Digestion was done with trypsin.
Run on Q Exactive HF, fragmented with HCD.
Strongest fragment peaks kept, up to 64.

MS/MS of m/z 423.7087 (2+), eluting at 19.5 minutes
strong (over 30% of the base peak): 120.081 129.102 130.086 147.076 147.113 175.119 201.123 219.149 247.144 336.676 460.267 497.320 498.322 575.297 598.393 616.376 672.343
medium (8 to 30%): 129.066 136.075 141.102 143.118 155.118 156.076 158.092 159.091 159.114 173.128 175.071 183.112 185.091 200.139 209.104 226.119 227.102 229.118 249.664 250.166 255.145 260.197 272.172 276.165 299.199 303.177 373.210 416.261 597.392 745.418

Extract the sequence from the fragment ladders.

Precursor at m/z 423.7087 and 2+, hence neutral mass 845.403 Da.

Take water plus a proton (19.018) as the start and read the y series from the C-terminus:
y1 175.119: +156.101 = R
y3 460.267: +285.148 = maybe E + R, or V + W; order not shown
y4 575.297: +115.030 = D
y5 672.343: +97.046 = P
Delta (MH+ - last y): 174.07 = perhaps S + S

These steps get as far as <174.07>PD<285.148>R, leaving the gaps open.

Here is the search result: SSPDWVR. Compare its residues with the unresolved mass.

The gap of 174.07 is SS, calculated 174.064.
The gap of 285.148 is WV, calculated 285.148.
The peptide's calculated mass is 845.403 Da.

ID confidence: 95%
Labelled peaks:
y1 175.12
y5²⁺ 336.68
y5 672.34
y3 460.27
y4 575.30
a2 147.08
b2 175.07
y1-NH3 158.09
immonium W 159.09